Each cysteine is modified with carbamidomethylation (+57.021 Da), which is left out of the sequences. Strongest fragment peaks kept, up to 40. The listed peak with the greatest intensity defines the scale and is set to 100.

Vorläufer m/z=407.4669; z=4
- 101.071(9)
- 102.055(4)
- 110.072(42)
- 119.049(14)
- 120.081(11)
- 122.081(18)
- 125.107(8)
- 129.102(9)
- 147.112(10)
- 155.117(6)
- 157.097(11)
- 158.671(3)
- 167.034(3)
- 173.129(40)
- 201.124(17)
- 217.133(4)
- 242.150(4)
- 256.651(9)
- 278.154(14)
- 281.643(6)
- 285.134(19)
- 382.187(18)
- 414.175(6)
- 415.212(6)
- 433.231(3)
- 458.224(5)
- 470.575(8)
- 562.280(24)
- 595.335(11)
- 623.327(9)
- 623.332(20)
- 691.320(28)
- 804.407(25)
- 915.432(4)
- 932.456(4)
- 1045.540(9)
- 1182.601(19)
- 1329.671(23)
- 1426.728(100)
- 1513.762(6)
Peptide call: LSPFHLQLEFHMK
Confidence: 99%
Mods: none; Elemental formula: C77H115N19O18S; Theoretical neutral mass: 1625.8388 Da; Matched intensity: 80%; Bonds covered: 12 of 12; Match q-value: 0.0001; Taxon: Homo sapiens; Precursor neutral mass: 1625.838 Da; Order taken from the database: none
Explained peaks: imm(Q) (101.071); imm(E) (102.055); imm(H) (110.072); imm(F) (120.081); y1-H2O (129.102); y1 (147.112); a2 (173.129); b2 (201.124); internal LQ (242.150); y2 (278.154); y4++ (281.643); internal FH (285.134); internal PFH (382.187); internal EFH (414.175); y3 (415.212); y7-NH3++ (458.224); y4 (562.280); internal PFHLQ (623.327); y5 (691.320); y6 (804.407); y7-NH3 (915.432); y7 (932.456); y8 (1045.540); y9 (1182.601); y10 (1329.671); y11 (1426.728); y12 (1513.762)

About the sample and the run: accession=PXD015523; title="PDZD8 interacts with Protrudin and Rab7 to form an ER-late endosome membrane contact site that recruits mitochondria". Sample source (organism): Homo sapiens. The sample: strain: HCT116; material: cells; treatment: DSP crosslinking; extract: immunoprecipitation, on-bead tryptic digest. Digested with trypsin. Acquired on Q Exactive Plus. Fragments with a clear isotope pattern were recalculated as singly charged ions.